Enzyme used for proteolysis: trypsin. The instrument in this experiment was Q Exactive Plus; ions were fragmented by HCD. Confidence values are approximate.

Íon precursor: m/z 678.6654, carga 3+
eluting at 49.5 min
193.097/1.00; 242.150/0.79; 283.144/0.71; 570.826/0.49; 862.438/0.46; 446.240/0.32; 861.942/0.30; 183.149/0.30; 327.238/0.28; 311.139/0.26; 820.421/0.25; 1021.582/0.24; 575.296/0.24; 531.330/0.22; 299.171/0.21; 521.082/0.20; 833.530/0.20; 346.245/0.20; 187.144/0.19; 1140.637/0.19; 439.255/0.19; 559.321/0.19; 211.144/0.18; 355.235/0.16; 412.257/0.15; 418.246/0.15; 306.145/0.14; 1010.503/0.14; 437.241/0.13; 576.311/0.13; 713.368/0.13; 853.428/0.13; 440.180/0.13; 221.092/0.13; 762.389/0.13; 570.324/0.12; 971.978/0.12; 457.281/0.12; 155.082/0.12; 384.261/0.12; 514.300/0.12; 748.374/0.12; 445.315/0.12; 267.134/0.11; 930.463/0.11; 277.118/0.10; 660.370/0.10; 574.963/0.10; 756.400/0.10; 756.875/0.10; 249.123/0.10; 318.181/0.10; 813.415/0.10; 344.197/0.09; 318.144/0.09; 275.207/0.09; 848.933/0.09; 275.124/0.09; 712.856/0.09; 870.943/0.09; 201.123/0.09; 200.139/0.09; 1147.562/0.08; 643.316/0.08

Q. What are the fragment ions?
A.
283.144 a2
862.438 y16 2+
311.139 b2
1021.582 y10
833.530 y8
346.245 y3
355.235 internal ALVA
853.428 y16-H2O 2+
440.180 b3
748.374 y14 2+
445.315 y4
275.207 y2
712.856 y13 2+

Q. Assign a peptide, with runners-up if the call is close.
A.
  YFEVAC[Carbamidomethyl]NEGMGFALVAKK	confident, 99%

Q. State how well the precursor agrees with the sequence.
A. theoretical_mz=678.6656; error=-0.3 ppm.